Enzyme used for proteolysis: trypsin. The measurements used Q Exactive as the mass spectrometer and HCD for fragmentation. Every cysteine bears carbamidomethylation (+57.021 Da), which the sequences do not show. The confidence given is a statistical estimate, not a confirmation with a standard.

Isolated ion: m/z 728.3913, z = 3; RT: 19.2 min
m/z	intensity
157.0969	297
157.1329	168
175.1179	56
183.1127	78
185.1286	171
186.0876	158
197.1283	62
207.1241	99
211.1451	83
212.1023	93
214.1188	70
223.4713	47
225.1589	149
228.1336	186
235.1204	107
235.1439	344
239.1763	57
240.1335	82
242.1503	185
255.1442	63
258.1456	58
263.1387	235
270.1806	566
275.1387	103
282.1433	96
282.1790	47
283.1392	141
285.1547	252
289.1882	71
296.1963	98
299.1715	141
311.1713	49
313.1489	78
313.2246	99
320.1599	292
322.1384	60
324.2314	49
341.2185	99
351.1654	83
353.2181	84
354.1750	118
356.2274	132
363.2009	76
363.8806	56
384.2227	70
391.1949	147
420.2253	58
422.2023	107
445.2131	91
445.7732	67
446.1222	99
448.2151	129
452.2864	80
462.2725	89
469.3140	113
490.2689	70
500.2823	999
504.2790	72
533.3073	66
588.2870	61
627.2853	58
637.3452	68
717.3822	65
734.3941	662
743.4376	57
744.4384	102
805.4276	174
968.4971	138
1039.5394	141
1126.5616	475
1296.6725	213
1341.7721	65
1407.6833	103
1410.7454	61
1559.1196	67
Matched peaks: 289.1882 [y3], 500.2823 [y5], 637.3452 [y6], 734.3941 [y7], 805.4276 [y8], 968.4971 [y9], 1039.5394 [y10], 1126.5616 [y11], 1296.6725 [y13], 157.0969 [b2], 270.1806 [b3], 341.2185 [b4], 1407.6833 [y14-NH3], 313.2246 [a4], 228.1336 [internal AGV], 240.1335 [internal GIS-H2O], 242.1503 [internal LAG], 258.1456 [internal GIS], 283.1392 [internal PNA], 285.1547 [internal VQG], 299.1715 [internal QGI], 320.1599 [internal GVY], 322.1384 [internal SAY], 354.1750 [internal PNAA], 391.1949 [internal YVQ], 490.2689 [internal VYVQ], 588.2870 [internal PHPNAA]
Likeliest peptide: GVLAGVYVQGISAYAPHPNAAK
Chance of being right: 99%
Also possible: none found
Matched intensity: 57%
Bond coverage: 12 of 21
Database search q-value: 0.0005
Stretches of unproven order: G1-V2, G5-Q9, G10-I11, P18-N19, A20-K22